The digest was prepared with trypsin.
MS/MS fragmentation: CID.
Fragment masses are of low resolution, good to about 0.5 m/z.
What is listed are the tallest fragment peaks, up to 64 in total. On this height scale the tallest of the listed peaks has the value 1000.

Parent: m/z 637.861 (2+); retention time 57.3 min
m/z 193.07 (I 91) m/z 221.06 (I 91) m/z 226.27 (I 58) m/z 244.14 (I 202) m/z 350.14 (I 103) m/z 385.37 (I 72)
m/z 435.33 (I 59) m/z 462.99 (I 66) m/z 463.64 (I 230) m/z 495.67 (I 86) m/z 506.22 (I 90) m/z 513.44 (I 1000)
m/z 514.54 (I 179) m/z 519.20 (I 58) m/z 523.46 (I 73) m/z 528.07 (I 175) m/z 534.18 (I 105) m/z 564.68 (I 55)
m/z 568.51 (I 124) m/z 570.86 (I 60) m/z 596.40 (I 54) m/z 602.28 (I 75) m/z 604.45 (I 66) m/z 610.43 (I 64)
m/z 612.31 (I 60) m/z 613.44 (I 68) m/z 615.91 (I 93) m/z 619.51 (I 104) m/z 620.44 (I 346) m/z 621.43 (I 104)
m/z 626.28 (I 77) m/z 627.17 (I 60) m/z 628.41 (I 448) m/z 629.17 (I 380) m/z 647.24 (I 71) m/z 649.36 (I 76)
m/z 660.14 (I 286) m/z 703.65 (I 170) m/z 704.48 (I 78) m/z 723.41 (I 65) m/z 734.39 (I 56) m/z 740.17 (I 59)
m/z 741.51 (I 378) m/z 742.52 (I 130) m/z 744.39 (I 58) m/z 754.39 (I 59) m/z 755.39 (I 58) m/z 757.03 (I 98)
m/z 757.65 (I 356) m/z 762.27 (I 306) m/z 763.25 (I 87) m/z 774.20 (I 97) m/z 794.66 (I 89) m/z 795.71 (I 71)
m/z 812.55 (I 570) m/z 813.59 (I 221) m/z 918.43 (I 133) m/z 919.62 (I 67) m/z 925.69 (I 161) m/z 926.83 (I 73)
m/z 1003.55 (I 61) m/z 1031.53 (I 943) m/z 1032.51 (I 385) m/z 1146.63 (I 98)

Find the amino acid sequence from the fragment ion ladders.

The precursor, m/z 637.861 with charge state 2+, has neutral mass 1273.707 Da.

Reading the y ions from the C-terminus, with water plus a proton (19.018) as the start:
y2 244.14: +225.12 = possibly K/Q + P (order not shown)
y4 513.44: +269.30 = possibly L/I + R (order not shown)
y5 628.41: +114.97 = D
y6 741.51: +113.10 = L/I
y7 812.55: +71.04 = A
y8 925.69: +113.14 = L/I
From the final y ion to the whole peptide (MH+): 349.02 = possibly W + Y (order not shown)

For the b series, read from the N-terminus and start from a proton (1.007):
b2 221.06: +220.05 = possibly G + Y (order not shown)
b3 350.14: +129.08 = E
b5 534.18: +184.04 = possibly A + L/I, or P + S (order not shown)
b6 647.24: +113.06 = L/I
b7 762.27: +115.03 = D
b8 918.43: +156.16 = R
b9 1031.53: +113.10 = L/I
Last b -> MH+ - H2O (whole peptide): 225.17 = possibly K/Q + P (order not shown)

So far the sequence reads <220.05>ELALDRL<225.12>, with masses in place of the unread parts. Mass does not tell L from I, so L stands for either.

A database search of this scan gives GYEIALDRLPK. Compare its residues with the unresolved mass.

- GY: calculated 220.085, observed 220.05
- PK: calculated 225.148, observed 225.12
Calculated mass 1273.703 Da; observed 1273.707 Da.

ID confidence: 99%
Matched peaks: 513.44 y(4); 1031.53 b(9); 812.55 y(7); 628.41 y(5); 1032.51 b(9)+i; 741.51 y(6); 762.27 b(7); 463.64 y(8)^2; 813.59 y(7)+i; 244.14 y(2); 514.54 y(4)+i; 528.07 y(9)^2; 925.69 y(8); 918.43 b(8); 742.52 y(6)+i; 534.18 b(5); 350.14 b(3); 193.07 a(2); 221.06 b(2); 763.25 b(7)+i; 926.83 y(8)+i; 647.24 b(6); 919.62 b(8)+i; 723.41 y(6)-18; 610.43 y(5)-18; 1003.55 a(9); 435.33 a(4); 744.39 b(7)-18; 226.27 y(2)-18; 734.39 a(7)